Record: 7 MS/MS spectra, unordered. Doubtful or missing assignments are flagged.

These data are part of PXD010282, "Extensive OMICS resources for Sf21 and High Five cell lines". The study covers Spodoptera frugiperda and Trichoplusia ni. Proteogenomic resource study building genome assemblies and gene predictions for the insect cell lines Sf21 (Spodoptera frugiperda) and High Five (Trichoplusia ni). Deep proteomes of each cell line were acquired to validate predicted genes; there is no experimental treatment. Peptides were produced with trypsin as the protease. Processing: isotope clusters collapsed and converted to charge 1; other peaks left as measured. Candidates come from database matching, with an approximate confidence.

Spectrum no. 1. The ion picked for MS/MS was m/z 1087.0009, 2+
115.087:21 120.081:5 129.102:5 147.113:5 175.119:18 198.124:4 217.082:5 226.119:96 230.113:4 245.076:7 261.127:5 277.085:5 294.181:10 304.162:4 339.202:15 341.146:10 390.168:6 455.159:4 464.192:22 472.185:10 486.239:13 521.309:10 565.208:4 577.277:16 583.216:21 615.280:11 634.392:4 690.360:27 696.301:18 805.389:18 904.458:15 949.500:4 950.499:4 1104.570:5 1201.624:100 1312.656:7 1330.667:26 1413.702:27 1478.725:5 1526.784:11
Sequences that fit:
1. C[Pyro-carbamidomethyl]VDPQLM[Oxidation]EPSIVDIIC[Carbamidomethyl]ER	70%
2. something else	30%
Annotation: 175.119: y1, 198.124: int PQ-CO, 226.119: int PQ, 261.127: int LM[Oxidation], 277.085: int M[Oxidation]E, 304.162: y2, 339.202: int PQL, 341.146: int DPQ, 390.168: int LM[Oxidation]E, 455.159: b4, 464.192: y3, 486.239: int PQLM[Oxidation], 565.208: b5-H2O, 577.277: y4, 583.216: b5, 615.280: int PQLM[Oxidation]E, 690.360: y5, 696.301: b6, 805.389: y6, 904.458: y7, 1104.570: y9, 1201.624: y10, 1312.656: y11-H2O, 1330.667: y11, 1413.702: y12-CH4SO, 1526.784: y13-CH4SO

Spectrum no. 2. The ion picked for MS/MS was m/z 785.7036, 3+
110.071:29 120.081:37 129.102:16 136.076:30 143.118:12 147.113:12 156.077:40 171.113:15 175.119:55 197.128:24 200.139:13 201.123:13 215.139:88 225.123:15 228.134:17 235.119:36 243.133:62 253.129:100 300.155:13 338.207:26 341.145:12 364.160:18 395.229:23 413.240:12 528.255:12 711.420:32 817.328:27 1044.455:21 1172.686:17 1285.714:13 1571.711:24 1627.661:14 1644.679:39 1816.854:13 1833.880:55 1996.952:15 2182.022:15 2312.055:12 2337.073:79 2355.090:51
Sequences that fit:
1. ETQYPVAPQSQVYDYILFR with a calcium ion in place of two protons (+37.947 Da); the site is not settled	15%
2. LGESSININSSPDDVHLSNGGDK	10%
3. something else	75%
Annotation (top candidate): 120.081: Imm-F, 136.076: Imm-Y, 175.119: y1, 341.145: b3-H2O, 711.420: y5, 1627.661: b14-NH3, 1644.679: b14, 1816.854: y15-NH3, 1833.880: y15, 1996.952: y16, 2355.090: precursor

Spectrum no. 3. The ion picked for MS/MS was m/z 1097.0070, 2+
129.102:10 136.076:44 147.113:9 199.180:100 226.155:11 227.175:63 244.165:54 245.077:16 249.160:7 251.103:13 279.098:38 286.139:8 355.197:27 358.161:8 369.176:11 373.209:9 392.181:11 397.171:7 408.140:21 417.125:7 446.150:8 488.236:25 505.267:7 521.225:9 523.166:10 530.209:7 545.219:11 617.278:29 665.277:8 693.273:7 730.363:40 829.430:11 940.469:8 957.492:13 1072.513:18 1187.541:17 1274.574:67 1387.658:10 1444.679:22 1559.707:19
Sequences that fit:
1. IIYDEN[Deamidated]GISDDQVLEDEPK	99%
Monoisotopic mass: 2192.0009 Da; Share of listed intensity explained: 93%
Annotation: 129.102: y1-H2O, 136.076: Imm-Y, 147.113: y1, 199.180: a2, 226.155: y2-H2O, 227.175: b2, 244.165: y2, 245.077: int DE, 251.103: int YD-CO, 279.098: int YD, 286.139: int N[Deamidated]GI, 355.197: y3-H2O, 358.161: int LED, 373.209: y3, 392.181: int IYD, 408.140: int YDE, 417.125: int DEN[Deamidated]G, 446.150: int SDDQ, 488.236: y4, 505.267: b4, 521.225: int IYDE, 523.166: int YDEN[Deamidated], 617.278: y5, 730.363: y6, 829.430: y7, 940.469: y8-NH3, 957.492: y8, 1072.513: y9, 1187.541: y10, 1274.574: y11, 1387.658: y12, 1444.679: y13, 1559.707: y14

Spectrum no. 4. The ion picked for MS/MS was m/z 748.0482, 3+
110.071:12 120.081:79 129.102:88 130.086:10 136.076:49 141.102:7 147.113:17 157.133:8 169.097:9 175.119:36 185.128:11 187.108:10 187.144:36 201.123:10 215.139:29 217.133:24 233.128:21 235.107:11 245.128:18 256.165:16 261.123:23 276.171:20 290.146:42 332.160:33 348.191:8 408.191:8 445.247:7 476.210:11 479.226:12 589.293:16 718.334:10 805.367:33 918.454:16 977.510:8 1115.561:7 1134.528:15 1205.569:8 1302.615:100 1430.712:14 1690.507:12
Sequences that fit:
1. FPYAIAFKPASELSELADDR selected as M+2	99%
Monoisotopic mass: 2239.1161 Da; Share of listed intensity explained: 75%
Annotation: 120.081: Imm-F, 136.076: Imm-Y, 141.102: int PA-CO, 157.133: int AI-CO, 169.097: int PA, 175.119: y1, 185.128: int AI, 201.123: int LS, 217.133: a2, 233.128: int PY-CO, 235.107: int YA, 245.128: b2, 256.165: int AIA, 261.123: int PY, 276.171: int FK, 290.146: y2, 332.160: int PYA, 348.191: int YAI, 408.191: b3, 445.247: int PYAI, 476.210: y4, 479.226: b4, 589.293: y5, 718.334: y6, 805.367: y7, 918.454: y8, 1134.528: y10, 1205.569: y11, 1302.615: y12, 1430.712: y13

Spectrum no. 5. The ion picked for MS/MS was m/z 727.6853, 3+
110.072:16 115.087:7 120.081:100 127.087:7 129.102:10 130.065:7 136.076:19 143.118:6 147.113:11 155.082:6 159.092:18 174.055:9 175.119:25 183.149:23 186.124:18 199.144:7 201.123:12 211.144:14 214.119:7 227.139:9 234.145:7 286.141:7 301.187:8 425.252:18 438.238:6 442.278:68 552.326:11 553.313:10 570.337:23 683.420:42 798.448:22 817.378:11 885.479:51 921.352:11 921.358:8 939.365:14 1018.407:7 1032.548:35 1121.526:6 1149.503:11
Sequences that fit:
1. FW[Trp->Kynurenin]EHM[Oxidation]TSPLFSDIQPGLR	35%
2. something else	65%
Annotation: 110.072: Imm-H, 120.081: Imm-F, 127.087: int PG-CO, 155.082: int PG, 159.092: Imm-W, 175.119: y1, 183.149: int PL-CO, 211.144: int PL, 286.141: int TSP, 425.252: y4-NH3, 442.278: y4, 553.313: y5-NH3, 570.337: y5, 683.420: y6, 798.448: y7, 885.479: y8, 921.358: b7-H2O, 939.365: b7, 1018.407: b8-H2O, 1032.548: y9, 1149.503: b9

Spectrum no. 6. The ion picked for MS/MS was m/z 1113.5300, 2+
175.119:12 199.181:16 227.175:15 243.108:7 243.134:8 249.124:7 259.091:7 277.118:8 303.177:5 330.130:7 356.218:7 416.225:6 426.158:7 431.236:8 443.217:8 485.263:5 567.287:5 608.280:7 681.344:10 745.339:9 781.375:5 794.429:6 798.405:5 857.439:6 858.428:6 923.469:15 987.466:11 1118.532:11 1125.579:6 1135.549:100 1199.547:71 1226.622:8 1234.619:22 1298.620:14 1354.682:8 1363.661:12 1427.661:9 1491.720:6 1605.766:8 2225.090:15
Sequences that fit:
1. ILEEANQEVPDELHQM[Oxidation]ASR selected as M+1	99%
Monoisotopic mass: 2224.0430 Da; Share of listed intensity explained: 77%
Annotation: 175.119: y1, 199.181: a2, 227.175: b2, 330.130: int EEA, 356.218: b3, 416.225: y4-CH4SO, 443.217: int LEEA, 485.263: b4, 608.280: y5, 681.344: y6-CH4SO, 745.339: y6, 781.375: b7-NH3, 794.429: y7-CH4SO, 798.405: b7, 858.428: y7, 923.469: y8-CH4SO, 987.466: y8, 1135.549: y10-CH4SO, 1199.547: y10, 1234.619: y11-CH4SO, 1298.620: y11, 1363.661: y12-CH4SO, 1427.661: y12, 1491.720: y13-CH4SO, 1605.766: y14-CH4SO

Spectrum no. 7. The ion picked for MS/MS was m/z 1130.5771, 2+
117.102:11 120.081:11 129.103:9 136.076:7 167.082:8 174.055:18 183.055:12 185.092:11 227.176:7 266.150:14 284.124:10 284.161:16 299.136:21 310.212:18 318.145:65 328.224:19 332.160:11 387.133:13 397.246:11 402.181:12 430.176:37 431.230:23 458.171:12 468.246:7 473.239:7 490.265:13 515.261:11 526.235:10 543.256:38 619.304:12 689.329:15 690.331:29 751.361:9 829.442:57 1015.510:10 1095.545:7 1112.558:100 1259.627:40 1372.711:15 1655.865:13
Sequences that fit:
1. VW[Dioxidation]LSSPSVIFPGEPLEQSQK	90%
Monoisotopic mass: 2259.1423 Da; Share of listed intensity explained: 60%
Annotation: 120.081: Imm-F, 129.103: y1-H2O, 167.082: int SP-H2O, 185.092: int SP, 266.150: int PSV-H2O, 284.124: int PGE, 284.161: int PSV, 318.145: b2, 332.160: int W[Dioxidation]L, 397.246: int PSVI, 431.230: b3, 468.246: int PLEQ, 473.239: y4-NH3, 490.265: y4, 619.304: y5, 829.442: y7, 1015.510: y9, 1112.558: y10, 1259.627: y11, 1372.711: y12, 1655.865: y15